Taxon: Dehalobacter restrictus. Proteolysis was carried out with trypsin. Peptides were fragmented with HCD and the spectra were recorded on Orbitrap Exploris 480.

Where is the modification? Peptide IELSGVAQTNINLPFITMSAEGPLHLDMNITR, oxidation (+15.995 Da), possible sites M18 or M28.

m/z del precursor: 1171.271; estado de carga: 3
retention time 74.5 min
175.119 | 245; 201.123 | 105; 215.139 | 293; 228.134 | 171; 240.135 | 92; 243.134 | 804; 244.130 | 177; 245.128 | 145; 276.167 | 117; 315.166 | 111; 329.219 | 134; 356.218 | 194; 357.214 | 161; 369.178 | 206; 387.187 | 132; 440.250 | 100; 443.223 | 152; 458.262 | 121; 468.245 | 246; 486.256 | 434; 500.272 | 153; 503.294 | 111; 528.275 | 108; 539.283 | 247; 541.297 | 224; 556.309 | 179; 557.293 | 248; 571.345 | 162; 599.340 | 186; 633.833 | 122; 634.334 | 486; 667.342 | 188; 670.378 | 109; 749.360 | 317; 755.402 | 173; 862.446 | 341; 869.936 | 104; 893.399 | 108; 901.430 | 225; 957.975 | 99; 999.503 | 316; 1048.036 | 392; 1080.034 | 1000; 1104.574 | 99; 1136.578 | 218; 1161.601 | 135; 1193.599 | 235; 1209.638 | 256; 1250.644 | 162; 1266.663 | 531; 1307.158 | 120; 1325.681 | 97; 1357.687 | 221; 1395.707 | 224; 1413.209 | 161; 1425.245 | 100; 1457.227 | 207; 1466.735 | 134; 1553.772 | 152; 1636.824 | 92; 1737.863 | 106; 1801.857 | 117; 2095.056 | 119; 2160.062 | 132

Position of the modification: M18. Written out: IELSGVAQTNINLPFITM(+15.99)SAEGPLHLDMNITR. y5 at 634.334, y7 at 862.446 and y11 at 1266.663 can be matched with the modification on M18, but not with it on M28.

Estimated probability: 0.99
Interpreted peaks: y1 (175.12) | int. LS (201.12) | a2 (215.14) | int. NI (228.13) | b2 (243.13) | int. SGV (244.13) | int. PF (245.13) | y2 (276.17) | int. SGVA (315.17) | b3 (356.22) | int. LSGV (357.21) | int. ELSG (387.19) | int. TNIN (443.22) | b5 (500.27) | y4 (503.29) | a6 (571.35) | b6 (599.34) | y11++ (633.83) | y5 (634.33) | b7 (670.38) | y6 (749.36) | y7 (862.45) | y16++ (901.43) | y17++ (957.98) | y8 (999.50) | y19-CH4SO++ (1048.04) | y19++ (1080.03) | y20-CH4SO++ (1104.57) | y20++ (1136.58) | y21-CH4SO++ (1161.60) | y21++ (1193.60) | y10 (1209.64) | y11 (1266.66) | y23++ (1307.16) | b25++ (1325.68) | y24++ (1357.69) | y12 (1395.71) | y25-NH3++ (1413.21) | y26++ (1457.23) | y13 (1466.74) | y14 (1553.77) | y16-CH4SO (1737.86) | y16 (1801.86) | y19-CH4SO (2095.06)